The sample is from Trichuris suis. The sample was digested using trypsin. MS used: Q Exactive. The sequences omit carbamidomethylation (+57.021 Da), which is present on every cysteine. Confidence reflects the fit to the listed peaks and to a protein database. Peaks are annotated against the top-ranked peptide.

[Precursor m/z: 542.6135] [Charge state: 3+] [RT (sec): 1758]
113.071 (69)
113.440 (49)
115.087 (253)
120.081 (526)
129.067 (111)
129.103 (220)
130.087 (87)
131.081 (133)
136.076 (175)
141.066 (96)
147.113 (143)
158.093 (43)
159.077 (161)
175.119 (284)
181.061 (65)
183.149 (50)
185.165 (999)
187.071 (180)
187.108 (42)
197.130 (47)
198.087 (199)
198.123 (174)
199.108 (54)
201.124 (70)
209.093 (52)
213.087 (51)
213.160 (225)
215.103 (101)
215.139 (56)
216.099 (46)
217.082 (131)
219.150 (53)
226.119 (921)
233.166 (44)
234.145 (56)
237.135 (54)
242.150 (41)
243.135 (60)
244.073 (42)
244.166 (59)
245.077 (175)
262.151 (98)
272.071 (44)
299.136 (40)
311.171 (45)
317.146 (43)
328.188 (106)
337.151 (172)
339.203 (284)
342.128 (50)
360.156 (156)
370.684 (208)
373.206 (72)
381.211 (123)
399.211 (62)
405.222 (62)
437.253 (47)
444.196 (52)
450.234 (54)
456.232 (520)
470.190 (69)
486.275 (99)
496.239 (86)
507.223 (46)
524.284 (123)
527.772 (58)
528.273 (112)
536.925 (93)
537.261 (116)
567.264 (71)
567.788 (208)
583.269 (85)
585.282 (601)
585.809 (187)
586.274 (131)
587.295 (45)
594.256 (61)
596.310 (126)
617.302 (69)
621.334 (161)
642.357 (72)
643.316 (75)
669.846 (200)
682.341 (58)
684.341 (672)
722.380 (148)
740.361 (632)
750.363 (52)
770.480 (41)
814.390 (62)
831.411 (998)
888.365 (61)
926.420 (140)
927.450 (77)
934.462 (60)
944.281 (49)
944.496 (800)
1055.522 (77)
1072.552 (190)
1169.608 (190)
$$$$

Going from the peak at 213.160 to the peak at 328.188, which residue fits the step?
Gap of 115.028 observed, consistent with residue mass 115.027 for aspartate (D).

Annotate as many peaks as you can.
{"y1": 175.119, "y2": 262.151, "y3": 399.211, "y4": 456.232, "y6": 684.341, "y7": 831.411, "y8": 944.496, "y9": 1072.552, "y10": 1169.608, "b2": 213.160, "b3": 328.188, "b6": 682.341, "y1-NH3": 158.093, "y5-H2O": 567.264, "y7-NH3": 814.390, "y9-NH3": 1055.522, "y9-H2O++": 527.772, "y9-NH3++": 528.273, "a2": 185.165, "internal-EG": 187.071, "internal-VD-CO": 187.108, "internal-PQ-CO": 198.123, "internal-VD": 215.103, "internal-DE-CO": 217.082, "internal-PQ": 226.119, "internal-QL": 242.150, "internal-DE": 245.077, "internal-PQL": 339.203, "internal-DEP": 342.128, "internal-DEPQ": 470.190, "immonium F": 120.081}

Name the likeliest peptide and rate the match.
IVDEPQLFVEGHSR - secure
Probable second peptide in the scan: GTGEPFDFSK [z=2] - y1 147.113, b2 159.077, b3 216.099, y2 234.145, y3 381.211, y4 496.239, y6 740.361, y8 926.420